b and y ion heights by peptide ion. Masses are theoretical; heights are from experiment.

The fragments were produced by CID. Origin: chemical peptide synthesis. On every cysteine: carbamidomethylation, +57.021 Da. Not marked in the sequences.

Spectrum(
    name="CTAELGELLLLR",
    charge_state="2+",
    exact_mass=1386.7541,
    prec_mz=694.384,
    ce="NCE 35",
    data=[(262.086, 8, "b2"), (288.203, 13, "y2"), (333.123, 7, "b3"), (401.287, 38, "y3"), (462.165, 18, "b4"), (463.805, 1, "y8²⁺"), (514.371, 22, "y4"), (528.327, 3, "y9²⁺"), (575.249, 25, "b5"), (614.369, 3, "y11²⁺"), (627.455, 16, "y5"), (632.271, 5, "b6"), (756.498, 13, "y6"), (761.313, 7, "b7"), (813.519, 100, "y7"), (874.398, 13, "b8"), (926.603, 42, "y8"), (987.482, 28, "b9"), (1055.646, 25, "y9"), (1100.566, 16, "b10"), (1126.683, 27, "y10"), (1213.650, 10, "b11"), (1227.731, 1, "y11")]
)

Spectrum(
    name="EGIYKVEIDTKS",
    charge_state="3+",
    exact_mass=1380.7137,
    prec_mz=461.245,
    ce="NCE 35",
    data=[(168.100, 1, "y3²⁺"), (187.071, 3, "b2"), (225.613, 6, "y4²⁺"), (234.145, 4, "y2"), (282.155, 72, "y5²⁺"), (296.160, 1, "b5²⁺"), (300.155, 3, "b3"), (335.193, 38, "y3"), (346.677, 26, "y6²⁺"), (396.211, 25, "y7²⁺"), (410.216, 1, "b7²⁺"), (450.219, 100, "y4"), (524.271, 5, "b9²⁺"), (541.790, 54, "y9²⁺"), (563.304, 79, "y5"), (591.314, 1, "b5"), (598.332, 10, "y10²⁺"), (626.843, 2, "y11²⁺"), (638.843, 4, "b11²⁺"), (690.382, 1, "b6"), (692.346, 27, "y6"), (791.415, 8, "y7"), (819.425, 1, "b7"), (932.509, 1, "b8")]
)

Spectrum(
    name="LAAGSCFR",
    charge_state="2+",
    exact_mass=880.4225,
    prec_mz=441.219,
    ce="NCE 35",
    data=[(175.119, 1, "y1"), (185.128, 36, "b2"), (256.166, 9, "b3"), (285.129, 3, "y4²⁺"), (313.187, 3, "b4"), (313.639, 3, "y5²⁺"), (322.187, 2, "y2"), (349.158, 27, "y6²⁺"), (384.677, 5, "y7²⁺"), (400.219, 2, "b5"), (482.218, 7, "y3"), (560.250, 1, "b6"), (569.250, 11, "y4"), (626.271, 29, "y5"), (697.309, 100, "y6"), (707.318, 1, "b7"), (768.346, 10, "y7")]
)

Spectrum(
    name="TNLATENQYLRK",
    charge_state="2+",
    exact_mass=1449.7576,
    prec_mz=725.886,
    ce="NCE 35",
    data=[(216.098, 18, "b2"), (303.214, 14, "y2"), (329.182, 30, "b3"), (400.219, 8, "b4"), (411.235, 2, "y6²⁺"), (416.298, 13, "y3"), (475.756, 1, "y7²⁺"), (501.267, 5, "b5"), (526.280, 16, "y8²⁺"), (561.799, 29, "y9²⁺"), (579.361, 28, "y4"), (618.341, 81, "y10²⁺"), (630.309, 5, "b6"), (652.833, 7, "b11²⁺"), (675.362, 16, "y11²⁺"), (707.420, 24, "y5"), (744.352, 1, "b7"), (821.463, 65, "y6"), (872.411, 5, "b8"), (950.505, 52, "y7"), (1035.474, 8, "b9"), (1051.553, 100, "y8"), (1122.590, 71, "y9"), (1148.558, 4, "b10"), (1235.674, 17, "y10"), (1304.659, 14, "b11"), (1349.717, 1, "y11")]
)

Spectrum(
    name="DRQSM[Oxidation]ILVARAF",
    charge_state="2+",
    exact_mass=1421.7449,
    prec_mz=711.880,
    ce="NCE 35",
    data=[(237.123, 1, "y2"), (272.135, 3, "b2"), (374.176, 1, "b6²⁺"), (393.224, 2, "y3"), (395.253, 1, "y7²⁺"), (400.194, 1, "b3"), (430.718, 1, "b7²⁺"), (464.262, 5, "y4"), (480.253, 1, "b8²⁺"), (487.226, 1, "b4"), (512.286, 1, "y9²⁺"), (515.771, 1, "b9²⁺"), (563.330, 6, "y5"), (593.822, 15, "b10²⁺"), (629.340, 12, "b11²⁺"), (634.261, 2, "b5"), (654.366, 100, "y11²⁺"), (676.414, 7, "y6"), (747.345, 2, "b6"), (789.498, 3, "y7"), (860.429, 4, "b7"), (936.534, 2, "y8"), (959.498, 7, "b8"), (1023.566, 2, "y9"), (1030.535, 2, "b9"), (1151.624, 4, "y10"), (1257.673, 1, "b11")]
)